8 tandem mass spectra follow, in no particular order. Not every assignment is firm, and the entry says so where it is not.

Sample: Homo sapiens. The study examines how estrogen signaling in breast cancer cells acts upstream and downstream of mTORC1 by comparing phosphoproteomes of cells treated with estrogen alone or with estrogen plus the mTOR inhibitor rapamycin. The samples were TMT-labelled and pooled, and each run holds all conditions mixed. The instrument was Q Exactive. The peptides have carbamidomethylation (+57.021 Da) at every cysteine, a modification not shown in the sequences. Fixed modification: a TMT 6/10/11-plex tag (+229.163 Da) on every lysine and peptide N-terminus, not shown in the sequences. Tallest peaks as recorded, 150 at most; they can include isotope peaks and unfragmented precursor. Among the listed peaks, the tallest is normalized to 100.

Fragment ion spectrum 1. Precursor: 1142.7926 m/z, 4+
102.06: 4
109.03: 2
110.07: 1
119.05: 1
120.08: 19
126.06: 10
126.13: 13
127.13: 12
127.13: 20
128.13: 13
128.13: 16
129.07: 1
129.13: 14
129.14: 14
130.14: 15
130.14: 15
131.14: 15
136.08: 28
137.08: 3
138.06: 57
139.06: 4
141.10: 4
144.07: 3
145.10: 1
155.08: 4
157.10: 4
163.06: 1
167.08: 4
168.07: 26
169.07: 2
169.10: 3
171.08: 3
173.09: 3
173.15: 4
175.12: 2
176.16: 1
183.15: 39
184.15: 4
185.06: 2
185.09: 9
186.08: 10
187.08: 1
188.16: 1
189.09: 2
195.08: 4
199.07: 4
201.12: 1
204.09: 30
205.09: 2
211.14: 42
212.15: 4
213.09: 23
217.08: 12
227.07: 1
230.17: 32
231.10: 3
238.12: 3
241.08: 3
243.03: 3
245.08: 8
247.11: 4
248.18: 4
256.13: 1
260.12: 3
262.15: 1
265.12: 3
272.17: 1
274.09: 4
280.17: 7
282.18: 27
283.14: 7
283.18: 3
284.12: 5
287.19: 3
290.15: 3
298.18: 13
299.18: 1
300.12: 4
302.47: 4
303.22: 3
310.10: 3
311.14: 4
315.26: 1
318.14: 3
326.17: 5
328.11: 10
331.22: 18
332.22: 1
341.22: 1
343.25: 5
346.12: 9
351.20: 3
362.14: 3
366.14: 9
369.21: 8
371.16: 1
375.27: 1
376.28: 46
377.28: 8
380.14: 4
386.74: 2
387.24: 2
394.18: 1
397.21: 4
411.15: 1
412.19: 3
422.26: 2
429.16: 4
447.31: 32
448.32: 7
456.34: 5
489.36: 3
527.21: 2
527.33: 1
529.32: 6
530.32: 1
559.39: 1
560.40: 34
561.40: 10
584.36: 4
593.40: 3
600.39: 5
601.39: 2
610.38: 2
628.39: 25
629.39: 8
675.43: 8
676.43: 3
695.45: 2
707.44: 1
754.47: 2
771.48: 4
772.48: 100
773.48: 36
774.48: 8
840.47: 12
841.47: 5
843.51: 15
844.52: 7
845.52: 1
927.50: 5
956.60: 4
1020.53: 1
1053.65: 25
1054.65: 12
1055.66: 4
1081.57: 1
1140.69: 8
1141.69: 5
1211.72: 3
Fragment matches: none made
First choice: not identified

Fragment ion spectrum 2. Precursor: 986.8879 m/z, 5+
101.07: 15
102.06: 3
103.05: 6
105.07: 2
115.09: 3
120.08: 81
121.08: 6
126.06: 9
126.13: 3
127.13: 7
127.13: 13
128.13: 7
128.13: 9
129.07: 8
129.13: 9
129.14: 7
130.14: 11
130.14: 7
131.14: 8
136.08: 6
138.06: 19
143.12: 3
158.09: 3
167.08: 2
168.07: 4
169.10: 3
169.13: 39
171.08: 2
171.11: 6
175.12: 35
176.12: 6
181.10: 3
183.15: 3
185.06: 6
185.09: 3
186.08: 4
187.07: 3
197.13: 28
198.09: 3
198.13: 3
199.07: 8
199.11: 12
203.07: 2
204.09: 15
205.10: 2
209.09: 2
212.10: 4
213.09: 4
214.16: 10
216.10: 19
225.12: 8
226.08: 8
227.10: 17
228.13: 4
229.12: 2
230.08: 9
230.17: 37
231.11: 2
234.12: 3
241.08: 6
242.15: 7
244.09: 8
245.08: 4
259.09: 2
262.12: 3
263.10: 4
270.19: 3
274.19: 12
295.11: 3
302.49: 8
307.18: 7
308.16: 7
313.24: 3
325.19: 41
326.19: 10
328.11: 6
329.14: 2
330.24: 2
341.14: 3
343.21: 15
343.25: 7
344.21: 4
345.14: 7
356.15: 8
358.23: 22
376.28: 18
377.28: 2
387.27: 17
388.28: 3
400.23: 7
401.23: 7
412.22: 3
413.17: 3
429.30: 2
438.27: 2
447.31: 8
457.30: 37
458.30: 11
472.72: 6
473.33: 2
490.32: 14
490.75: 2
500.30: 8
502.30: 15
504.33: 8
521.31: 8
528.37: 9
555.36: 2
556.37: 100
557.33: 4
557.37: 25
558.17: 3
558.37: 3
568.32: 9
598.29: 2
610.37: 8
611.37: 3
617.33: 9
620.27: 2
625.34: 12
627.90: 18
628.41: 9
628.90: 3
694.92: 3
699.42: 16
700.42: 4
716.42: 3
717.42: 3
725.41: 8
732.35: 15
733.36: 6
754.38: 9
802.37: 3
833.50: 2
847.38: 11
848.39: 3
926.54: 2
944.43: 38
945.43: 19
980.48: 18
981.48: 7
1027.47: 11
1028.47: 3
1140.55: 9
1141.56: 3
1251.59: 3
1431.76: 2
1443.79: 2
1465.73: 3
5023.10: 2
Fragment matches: none made
First choice: no peptide assigned

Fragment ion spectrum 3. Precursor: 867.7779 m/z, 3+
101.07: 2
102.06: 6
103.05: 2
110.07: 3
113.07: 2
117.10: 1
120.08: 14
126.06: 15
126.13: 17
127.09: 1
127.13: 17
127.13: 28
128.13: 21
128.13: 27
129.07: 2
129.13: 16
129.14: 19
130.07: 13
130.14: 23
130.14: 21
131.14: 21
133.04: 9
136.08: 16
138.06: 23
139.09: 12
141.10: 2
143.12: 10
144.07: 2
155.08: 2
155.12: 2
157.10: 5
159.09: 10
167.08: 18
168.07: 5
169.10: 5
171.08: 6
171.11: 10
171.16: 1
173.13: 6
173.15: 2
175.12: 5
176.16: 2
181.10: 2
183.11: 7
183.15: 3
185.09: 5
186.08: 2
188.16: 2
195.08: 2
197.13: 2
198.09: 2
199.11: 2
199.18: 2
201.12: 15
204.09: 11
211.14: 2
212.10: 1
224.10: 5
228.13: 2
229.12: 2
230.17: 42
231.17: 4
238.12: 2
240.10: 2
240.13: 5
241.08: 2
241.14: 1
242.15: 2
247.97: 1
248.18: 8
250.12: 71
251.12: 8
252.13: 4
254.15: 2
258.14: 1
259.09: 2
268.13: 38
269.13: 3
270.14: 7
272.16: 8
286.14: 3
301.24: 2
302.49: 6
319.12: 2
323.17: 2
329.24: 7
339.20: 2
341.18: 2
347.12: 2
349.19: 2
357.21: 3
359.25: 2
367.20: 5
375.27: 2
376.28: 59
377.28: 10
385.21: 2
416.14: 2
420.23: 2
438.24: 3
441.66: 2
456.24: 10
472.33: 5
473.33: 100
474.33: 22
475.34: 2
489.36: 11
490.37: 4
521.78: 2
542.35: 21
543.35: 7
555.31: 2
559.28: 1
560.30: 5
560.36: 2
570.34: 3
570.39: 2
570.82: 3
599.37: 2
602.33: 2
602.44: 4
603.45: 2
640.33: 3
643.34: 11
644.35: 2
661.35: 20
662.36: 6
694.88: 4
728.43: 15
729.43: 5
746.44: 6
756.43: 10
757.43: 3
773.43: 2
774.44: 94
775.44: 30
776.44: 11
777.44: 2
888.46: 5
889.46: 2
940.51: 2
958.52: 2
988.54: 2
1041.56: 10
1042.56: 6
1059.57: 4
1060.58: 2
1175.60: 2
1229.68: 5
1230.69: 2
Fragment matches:
y1 +K 376.28
y2 +P 473.33
y3 +S(+79.97) 640.33
b1 +V 329.24
b3 +CA 560.30
b4 +T 661.35
b5 +L 774.44
b7 +PS 958.52
b8 +T 1059.57
b10 +VA 1229.68
y1-NH3 359.25
y3-H3PO4 542.35
y4-H3PO4 728.43
y5-H3PO4 888.46
y8-H3PO4 1175.60
b4-H2O 643.34
b5-H2O 756.43
b7-H2O 940.51
b8-H2O 1041.56
a1 301.24
a5 746.44
int VA-CO 143.12
int PS-CO 157.10
int PS-H2O 167.08
int VA 171.11
int TV-CO 173.13
int TV-H2O 183.11
int LP-CO 183.15
int PS 185.09
int TV 201.12
int LP 211.14
int TVA-H2O 254.15
int PST-H2O 268.13
int TVA 272.16
int PST 286.14
int CW-CO 319.12
int CW 347.12
int PSTV 385.21
int PSTVA 456.24
int PSTVAV 555.31
immonium C(cam) 133.04
immonium W 159.09
whole tag 230.17
reporter ion 126.13
reporter ion 127.13
reporter ion 127.13
reporter ion 128.13
reporter ion 128.13
reporter ion 129.13
reporter ion 129.14
reporter ion 130.14
reporter ion 130.14
reporter ion 131.14
whole tag 13C 231.17
int PST-H2O 13C 269.13
y1 13C 377.28
y2 13C 474.33
y2 13C2 475.34
y3-H3PO4 13C 543.35
b4-H2O 13C 644.35
b4 13C 662.36
y4-H3PO4 13C 729.43
b5-H2O 13C 757.43
b5 13C 775.44
b5 13C2 776.44
b5 13C3 777.44
y5-H3PO4 13C 889.46
b8-H2O 13C 1042.56
b8 13C 1060.58
b10 13C 1230.69
First choice: VCATLPSTVAVTSVCWS(+79.97)PK, probability 95%
Modifications: phosphorylation on S17; Precursor error: -1.2 ppm; Cleavages seen: 10 of 18; From protein: Nuclear pore complex protein Nup214 (NUP214, P35658)

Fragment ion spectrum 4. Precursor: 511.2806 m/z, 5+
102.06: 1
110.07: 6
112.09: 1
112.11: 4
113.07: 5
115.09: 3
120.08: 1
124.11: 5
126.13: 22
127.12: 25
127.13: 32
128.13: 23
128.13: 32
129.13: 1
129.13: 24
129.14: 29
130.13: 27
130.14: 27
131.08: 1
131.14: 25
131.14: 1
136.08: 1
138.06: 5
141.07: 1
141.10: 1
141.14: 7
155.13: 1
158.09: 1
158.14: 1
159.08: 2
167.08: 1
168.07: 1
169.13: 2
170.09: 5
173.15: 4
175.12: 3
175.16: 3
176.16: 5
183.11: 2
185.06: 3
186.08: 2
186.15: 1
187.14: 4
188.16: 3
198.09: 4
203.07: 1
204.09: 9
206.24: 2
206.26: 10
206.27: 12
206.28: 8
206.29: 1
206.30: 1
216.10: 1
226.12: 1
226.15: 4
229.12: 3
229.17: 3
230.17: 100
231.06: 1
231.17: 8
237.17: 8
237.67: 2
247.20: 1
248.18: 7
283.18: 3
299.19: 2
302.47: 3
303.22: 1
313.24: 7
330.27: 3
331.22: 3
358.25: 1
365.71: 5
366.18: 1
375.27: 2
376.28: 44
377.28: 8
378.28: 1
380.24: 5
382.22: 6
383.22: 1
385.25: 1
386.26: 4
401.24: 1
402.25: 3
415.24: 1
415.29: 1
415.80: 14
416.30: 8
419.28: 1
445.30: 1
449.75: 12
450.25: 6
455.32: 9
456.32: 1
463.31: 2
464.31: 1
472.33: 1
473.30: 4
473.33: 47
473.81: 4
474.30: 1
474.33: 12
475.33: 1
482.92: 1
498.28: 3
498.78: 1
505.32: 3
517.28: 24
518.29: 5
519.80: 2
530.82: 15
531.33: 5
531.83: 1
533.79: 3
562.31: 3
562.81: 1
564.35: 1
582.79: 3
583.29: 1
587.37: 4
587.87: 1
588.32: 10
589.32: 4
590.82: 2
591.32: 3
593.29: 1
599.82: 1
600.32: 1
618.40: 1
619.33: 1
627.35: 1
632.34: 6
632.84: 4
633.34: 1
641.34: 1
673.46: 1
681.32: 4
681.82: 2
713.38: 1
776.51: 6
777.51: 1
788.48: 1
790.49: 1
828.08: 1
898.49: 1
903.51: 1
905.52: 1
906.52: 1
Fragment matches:
y1 +K 376.28
y2 +P 473.33
y2 2+ 237.17
y3 2+ +K 415.80
y5 2+ +DD 530.82
y6 2+ +L 587.37
b1 +T 331.22
b2 +A 402.25
b3 +D 517.28
b5 2+ +GR 365.71
b6 2+ +V 415.24
b9 2+ +S(+79.97)PA 582.79
y2-H2O 455.32
b5-NH3 713.38
b7-H3PO4 898.49
b7-H3PO4 2+ 449.75
b8-H3PO4 2+ 498.28
b9-H3PO4 2+ 533.79
b10-H3PO4 2+ 562.31
b11-H3PO4 2+ 590.82
b12-H3PO4 2+ 641.34
b12-H2O 2+ 681.32
a1 303.22
int GGT-H2O 198.09
int GGT 216.10
int PAG 226.12
int DDK 588.32
immonium R-NH3 112.09
whole tag 230.17
reporter ion 126.13
reporter ion 127.12
reporter ion 127.13
reporter ion 128.13
reporter ion 128.13
reporter ion 129.13
reporter ion 129.13
reporter ion 129.14
reporter ion 130.13
reporter ion 130.14
reporter ion 131.14
reporter ion 131.14
whole tag 13C 231.17
y2 2+ 13C 237.67
y1 13C 377.28
y1 13C2 378.28
y3 2+ 13C 416.30
b7-H3PO4 2+ 13C 450.25
y2-H2O 13C 456.32
y2 13C 474.33
y2 13C2 475.33
b8-H3PO4 2+ 13C 498.78
b3 13C 518.29
y5 2+ 13C 531.33
y5 2+ 13C2 531.83
b10-H3PO4 2+ 13C 562.81
b9 2+ 13C 583.29
y6 2+ 13C 587.87
int DDK 13C 589.32
b11-H3PO4 2+ 13C 591.32
b12-H2O 2+ 13C 681.82
First choice: TADGRVS(+79.97)PAGGTLDDKPK, probability 99%
Modifications: phosphorylation on S7; Precursor error: +2.0 ppm; Cleavages seen: 11 of 17; From protein: HMG box transcription factor BBX (BBX, Q8WY36)

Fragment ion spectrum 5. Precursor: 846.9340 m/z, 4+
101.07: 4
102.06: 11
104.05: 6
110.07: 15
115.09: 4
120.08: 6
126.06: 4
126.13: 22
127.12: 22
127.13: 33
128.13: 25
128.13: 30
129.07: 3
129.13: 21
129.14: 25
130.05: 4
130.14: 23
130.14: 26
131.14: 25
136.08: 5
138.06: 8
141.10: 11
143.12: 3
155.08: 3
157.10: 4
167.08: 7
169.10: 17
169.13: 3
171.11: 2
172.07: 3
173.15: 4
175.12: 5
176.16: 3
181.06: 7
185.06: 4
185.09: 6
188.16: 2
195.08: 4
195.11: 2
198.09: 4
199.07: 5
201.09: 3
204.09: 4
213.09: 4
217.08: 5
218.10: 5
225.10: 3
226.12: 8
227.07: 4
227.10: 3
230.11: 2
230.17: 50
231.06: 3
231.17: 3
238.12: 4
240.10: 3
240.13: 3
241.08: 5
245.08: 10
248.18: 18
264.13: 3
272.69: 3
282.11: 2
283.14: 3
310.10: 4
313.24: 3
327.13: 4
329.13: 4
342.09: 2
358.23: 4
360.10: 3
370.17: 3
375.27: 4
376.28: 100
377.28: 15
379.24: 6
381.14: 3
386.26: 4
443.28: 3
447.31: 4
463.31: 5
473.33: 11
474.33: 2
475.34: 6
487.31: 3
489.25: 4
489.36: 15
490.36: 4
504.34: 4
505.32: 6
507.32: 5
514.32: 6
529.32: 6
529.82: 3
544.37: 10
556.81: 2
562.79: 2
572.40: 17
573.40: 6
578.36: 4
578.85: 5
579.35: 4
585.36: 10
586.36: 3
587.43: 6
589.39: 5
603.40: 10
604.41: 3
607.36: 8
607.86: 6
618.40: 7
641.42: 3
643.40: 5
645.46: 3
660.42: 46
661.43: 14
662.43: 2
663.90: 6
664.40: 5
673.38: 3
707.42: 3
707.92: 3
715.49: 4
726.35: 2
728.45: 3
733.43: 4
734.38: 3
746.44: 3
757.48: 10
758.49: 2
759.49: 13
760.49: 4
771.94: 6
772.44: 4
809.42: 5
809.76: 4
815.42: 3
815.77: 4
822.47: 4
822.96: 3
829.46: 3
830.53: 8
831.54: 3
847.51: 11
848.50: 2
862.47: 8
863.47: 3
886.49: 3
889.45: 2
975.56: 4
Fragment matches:
y1 +K 376.28
y2 +I 489.36
y3 +N 603.40
y4 +G 660.42
y5 +V 759.49
y6 +A 830.53
b1 +Q 358.23
b2 +K 715.49
b5 2+ +PMN 529.32
b6 2+ +V 578.85
b7 2+ +G 607.36
b8 2+ +L 663.90
b9 2+ +S 707.42
b10 2+ +E 771.94
b11 2+ +T 822.47
b12 2+ +Q 886.49
y4-NH3 643.40
int KPM 586.36
immonium Q 101.07
immonium E 102.06
immonium M 104.05
whole tag 230.17
reporter ion 126.13
reporter ion 127.12
reporter ion 127.13
reporter ion 128.13
reporter ion 128.13
reporter ion 129.13
reporter ion 129.14
reporter ion 130.14
reporter ion 130.14
reporter ion 131.14
whole tag 13C 231.17
y1 13C 377.28
y2 13C 490.36
b5 2+ 13C 529.82
b6 2+ 13C 579.35
y3 13C 604.41
b7 2+ 13C 607.86
y4 13C 661.43
y4 13C2 662.43
b8 2+ 13C 664.40
b9 2+ 13C 707.92
y5 13C 760.49
b10 2+ 13C 772.44
b11 2+ 13C 822.96
y6 13C 831.54
First choice: QKPMNVGLSETQNGGMS(+79.97)QEAVGNIK, probability 95%
Modifications: phosphorylation on S17; Precursor error: -3.5 ppm; Cleavages seen: 16 of 24; From protein: ATP-dependent RNA helicase DDX18 (DDX18, Q9NVP1)

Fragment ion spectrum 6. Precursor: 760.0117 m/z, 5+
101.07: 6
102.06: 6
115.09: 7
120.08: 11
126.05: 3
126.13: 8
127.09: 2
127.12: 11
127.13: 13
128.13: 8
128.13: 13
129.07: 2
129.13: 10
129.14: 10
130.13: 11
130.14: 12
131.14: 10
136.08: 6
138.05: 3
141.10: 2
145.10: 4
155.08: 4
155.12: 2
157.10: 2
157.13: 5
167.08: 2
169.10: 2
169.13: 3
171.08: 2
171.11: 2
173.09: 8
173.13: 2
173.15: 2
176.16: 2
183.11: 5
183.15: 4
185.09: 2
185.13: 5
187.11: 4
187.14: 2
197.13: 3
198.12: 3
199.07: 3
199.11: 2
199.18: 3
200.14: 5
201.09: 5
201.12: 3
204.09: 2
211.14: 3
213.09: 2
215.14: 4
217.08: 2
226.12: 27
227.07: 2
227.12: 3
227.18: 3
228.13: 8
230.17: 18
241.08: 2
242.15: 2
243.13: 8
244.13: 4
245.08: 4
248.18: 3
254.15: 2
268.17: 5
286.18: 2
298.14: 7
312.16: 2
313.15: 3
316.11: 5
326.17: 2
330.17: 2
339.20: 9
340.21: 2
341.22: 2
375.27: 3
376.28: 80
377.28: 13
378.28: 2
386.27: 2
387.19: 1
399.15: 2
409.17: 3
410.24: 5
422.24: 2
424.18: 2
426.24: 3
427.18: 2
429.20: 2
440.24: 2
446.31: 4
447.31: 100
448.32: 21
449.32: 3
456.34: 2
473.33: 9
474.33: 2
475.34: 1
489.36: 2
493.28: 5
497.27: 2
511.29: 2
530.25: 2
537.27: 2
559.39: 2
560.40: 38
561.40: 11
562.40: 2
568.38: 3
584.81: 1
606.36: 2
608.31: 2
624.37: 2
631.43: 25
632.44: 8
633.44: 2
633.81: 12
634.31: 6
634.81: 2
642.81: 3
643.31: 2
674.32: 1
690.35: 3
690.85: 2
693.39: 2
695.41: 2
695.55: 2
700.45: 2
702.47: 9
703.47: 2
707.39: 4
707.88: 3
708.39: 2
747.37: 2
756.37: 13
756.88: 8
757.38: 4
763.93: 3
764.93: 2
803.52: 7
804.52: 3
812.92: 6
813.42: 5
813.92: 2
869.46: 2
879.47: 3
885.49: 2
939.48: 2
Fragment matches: none made
First choice: no peptide assigned

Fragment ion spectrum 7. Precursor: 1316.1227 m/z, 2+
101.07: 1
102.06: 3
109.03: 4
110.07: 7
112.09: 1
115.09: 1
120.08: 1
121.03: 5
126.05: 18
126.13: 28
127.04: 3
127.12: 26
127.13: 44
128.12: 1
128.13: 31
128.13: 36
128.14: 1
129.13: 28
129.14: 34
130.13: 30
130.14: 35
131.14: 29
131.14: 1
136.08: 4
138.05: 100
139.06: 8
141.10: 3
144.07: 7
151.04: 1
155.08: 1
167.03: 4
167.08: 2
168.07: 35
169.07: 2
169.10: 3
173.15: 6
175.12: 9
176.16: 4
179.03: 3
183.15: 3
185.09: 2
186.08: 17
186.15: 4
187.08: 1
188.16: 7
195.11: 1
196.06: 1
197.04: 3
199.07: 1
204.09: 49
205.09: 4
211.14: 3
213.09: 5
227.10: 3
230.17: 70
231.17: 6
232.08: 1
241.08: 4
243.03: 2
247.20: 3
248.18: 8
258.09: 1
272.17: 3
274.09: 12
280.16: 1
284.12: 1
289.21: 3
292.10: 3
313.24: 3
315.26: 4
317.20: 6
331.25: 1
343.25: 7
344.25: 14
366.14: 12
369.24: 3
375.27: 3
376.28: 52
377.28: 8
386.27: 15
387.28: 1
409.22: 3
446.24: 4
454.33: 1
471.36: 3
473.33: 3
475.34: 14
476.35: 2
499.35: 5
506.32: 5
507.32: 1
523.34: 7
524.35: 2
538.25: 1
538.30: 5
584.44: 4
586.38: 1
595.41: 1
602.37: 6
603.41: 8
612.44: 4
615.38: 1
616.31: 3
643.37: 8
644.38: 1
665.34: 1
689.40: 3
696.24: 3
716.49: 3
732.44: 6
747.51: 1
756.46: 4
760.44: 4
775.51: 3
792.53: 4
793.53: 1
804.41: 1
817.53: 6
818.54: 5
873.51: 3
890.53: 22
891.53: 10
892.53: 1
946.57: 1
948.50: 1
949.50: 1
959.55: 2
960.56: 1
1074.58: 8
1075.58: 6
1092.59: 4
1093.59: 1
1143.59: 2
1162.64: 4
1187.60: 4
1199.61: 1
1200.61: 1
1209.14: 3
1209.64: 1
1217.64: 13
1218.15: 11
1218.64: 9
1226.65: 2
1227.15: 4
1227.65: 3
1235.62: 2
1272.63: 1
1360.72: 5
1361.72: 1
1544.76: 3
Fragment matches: none made
First choice: not identified

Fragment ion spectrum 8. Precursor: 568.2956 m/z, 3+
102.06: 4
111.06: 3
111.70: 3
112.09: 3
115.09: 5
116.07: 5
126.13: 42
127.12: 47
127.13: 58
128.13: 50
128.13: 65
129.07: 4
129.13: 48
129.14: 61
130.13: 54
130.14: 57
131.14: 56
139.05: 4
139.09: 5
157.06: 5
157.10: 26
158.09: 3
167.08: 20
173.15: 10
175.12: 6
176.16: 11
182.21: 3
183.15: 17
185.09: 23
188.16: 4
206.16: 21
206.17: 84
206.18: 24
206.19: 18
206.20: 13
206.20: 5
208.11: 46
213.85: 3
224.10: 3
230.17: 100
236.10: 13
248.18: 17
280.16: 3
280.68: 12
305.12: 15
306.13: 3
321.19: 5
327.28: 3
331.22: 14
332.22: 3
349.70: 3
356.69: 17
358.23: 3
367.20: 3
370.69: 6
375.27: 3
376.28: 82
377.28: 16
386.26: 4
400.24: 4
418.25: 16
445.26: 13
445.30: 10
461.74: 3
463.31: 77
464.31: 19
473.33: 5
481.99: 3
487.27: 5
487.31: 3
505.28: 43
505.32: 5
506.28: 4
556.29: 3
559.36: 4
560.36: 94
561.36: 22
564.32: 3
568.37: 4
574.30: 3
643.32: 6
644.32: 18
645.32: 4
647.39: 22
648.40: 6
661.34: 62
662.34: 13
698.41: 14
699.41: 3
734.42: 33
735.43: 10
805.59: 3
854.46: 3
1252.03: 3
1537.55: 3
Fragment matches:
y1 +K 376.28
y2 +S 463.31
y3 +P 560.36
y3 2+ 280.68
y4 +S 647.39
y5 +S 734.42
b1 +T 331.22
b2 +S 418.25
b3 +S 505.28
y2-H2O 445.30
b2-H2O 400.24
b3-H2O 487.27
b4-H2O 574.30
b5-H3PO4 661.34
int SP-CO 157.10
int SP-H2O 167.08
int SP 185.09
whole tag 230.17
reporter ion 126.13
reporter ion 127.12
reporter ion 127.13
reporter ion 128.13
reporter ion 128.13
reporter ion 129.13
reporter ion 129.14
reporter ion 130.13
reporter ion 130.14
reporter ion 131.14
b1 13C 332.22
y1 13C 377.28
y2 13C 464.31
b3 13C 506.28
y3 13C 561.36
y4 13C 648.40
b5-H3PO4 13C 662.34
y5 13C 735.43
First choice: TSSSS(+79.97)PLSSPSK, probability 90%; TSSS(+79.97)SPLSSPSK, probability 10%
Too few site-determining ions to place the modification firmly.
Modifications: phosphorylation on S5; Precursor error: +3.4 ppm; Cleavages seen: 8 of 11; From protein: Testis-expressed protein 2 (TEX2, Q8IWB9)